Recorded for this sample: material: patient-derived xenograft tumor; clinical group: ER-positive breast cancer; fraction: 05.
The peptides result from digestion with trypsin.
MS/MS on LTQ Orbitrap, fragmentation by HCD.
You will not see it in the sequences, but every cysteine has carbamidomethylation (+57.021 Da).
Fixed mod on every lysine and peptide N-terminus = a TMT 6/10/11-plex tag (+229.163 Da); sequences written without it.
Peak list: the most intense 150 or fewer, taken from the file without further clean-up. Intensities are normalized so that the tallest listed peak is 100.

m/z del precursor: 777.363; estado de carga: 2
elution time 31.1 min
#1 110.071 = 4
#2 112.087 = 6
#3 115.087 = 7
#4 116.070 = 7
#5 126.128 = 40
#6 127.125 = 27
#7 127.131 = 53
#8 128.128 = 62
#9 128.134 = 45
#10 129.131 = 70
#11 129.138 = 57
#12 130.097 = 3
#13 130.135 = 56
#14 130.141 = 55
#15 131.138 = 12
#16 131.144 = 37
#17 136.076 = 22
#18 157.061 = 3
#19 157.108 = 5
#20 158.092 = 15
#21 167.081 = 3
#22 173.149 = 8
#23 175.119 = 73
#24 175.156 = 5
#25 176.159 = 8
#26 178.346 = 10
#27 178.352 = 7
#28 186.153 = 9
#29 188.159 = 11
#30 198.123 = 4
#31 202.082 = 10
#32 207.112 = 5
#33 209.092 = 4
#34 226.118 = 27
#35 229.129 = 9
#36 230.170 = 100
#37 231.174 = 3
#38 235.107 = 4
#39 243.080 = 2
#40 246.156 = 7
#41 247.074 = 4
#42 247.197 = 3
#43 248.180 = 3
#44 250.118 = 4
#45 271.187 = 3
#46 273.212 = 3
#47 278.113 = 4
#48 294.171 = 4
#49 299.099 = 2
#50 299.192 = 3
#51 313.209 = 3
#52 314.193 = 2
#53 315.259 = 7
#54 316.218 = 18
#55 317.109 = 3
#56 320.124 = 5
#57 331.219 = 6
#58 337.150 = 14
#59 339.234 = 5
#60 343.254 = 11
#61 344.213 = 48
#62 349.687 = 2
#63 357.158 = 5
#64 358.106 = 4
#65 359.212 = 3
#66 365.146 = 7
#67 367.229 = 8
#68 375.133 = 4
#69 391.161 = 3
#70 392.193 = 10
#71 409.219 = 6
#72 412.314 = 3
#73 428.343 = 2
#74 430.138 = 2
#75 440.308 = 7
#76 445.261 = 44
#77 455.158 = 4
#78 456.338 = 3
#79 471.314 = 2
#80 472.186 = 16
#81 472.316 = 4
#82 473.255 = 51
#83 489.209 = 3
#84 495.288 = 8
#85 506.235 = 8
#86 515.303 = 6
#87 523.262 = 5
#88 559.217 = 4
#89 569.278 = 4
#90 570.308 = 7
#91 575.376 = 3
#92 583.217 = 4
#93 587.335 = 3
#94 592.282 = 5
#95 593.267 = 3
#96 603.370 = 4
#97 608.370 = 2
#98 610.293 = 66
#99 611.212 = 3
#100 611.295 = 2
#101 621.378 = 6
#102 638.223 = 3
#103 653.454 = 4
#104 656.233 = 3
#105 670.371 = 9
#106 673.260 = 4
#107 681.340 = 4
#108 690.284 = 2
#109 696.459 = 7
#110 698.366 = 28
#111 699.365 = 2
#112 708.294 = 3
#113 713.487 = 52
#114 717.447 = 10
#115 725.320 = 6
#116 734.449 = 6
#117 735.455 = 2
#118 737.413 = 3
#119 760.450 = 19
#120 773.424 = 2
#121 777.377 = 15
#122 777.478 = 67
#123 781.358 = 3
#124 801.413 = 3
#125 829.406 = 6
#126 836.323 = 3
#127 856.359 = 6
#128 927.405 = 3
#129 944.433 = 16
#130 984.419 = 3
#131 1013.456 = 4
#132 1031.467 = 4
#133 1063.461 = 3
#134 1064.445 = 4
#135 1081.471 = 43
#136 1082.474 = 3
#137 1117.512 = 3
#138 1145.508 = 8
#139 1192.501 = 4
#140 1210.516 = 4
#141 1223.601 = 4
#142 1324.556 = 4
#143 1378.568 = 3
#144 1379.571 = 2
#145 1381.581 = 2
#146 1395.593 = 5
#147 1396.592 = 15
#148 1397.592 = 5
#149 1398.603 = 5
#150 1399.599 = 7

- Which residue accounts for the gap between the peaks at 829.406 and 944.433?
  The spacing comes out at 115.027. That corresponds to aspartate (D), residue mass 115.027.

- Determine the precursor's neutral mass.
  It is 1552.711 Da, since (m/z − 1.00728) × 2 gives that value.

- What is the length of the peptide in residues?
  Residue count: 11.

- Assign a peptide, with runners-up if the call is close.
  NEPQMDSNYAR
Reliability: 0.99

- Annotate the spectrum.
  immonium R-NH3 (112.087); reporter (126.128); reporter (127.125); reporter (127.131); reporter (128.128); reporter (128.134); reporter (129.131); reporter (129.138); reporter (130.135); reporter (130.141); reporter (131.138); reporter (131.144); immonium Y (136.076); y1-H2O (157.108); y1-NH3 (158.092); y1 (175.119); int(PQ-CO) (198.123); int(SN) (202.082); int(YA-CO) (207.112); int(PQ) (226.118); y2-NH3 (229.129); whole tag (230.170); whole tag 13C (231.174); int(YA) (235.107); y2 (246.156); int(MD) (247.074); int(NY-CO) (250.118); int(NY) (278.113); int(DSN-H2O) (299.099); a1 (316.218); int(DSN) (317.109); b1 (344.213); int(PQM) (357.158); int(SNY) (365.146); int(QMD) (375.133); y3-NH3 (392.193); y3 (409.219); a2 (445.261); int(PQMD) (472.186); b2 (473.255); y4-NH3 (506.235); y4 (523.262); int(PQMDS) (559.217); b3 (570.308); y5-H2O (592.282); y5-NH3 (593.267); y5 (610.293); y5 13C (611.295); a4 (670.371); int(PQMDSN) (673.260); b4-NH3 (681.340); b4 (698.366); b4 13C (699.365); y6-NH3 (708.294); y6 (725.320); a5 (801.413); b5 (829.406); y7 (856.359); b6-NH3 (927.405); b6 (944.433); y8 (984.419); b7-H2O (1013.456); b7 (1031.467); y9-H2O (1063.461); y9-NH3 (1064.445); y9 (1081.471); y9 13C (1082.474); a8 (1117.512); b8 (1145.508); y10-H2O (1192.501); y10 (1210.516)

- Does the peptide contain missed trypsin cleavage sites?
  No missed sites.

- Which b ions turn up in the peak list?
  b1, b2, b3, b4, b5, b6, b7 and b8.

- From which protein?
  Myocardin-related transcription factor B (MRTFB, Q9ULH7, Homo sapiens), residues 307 to 317.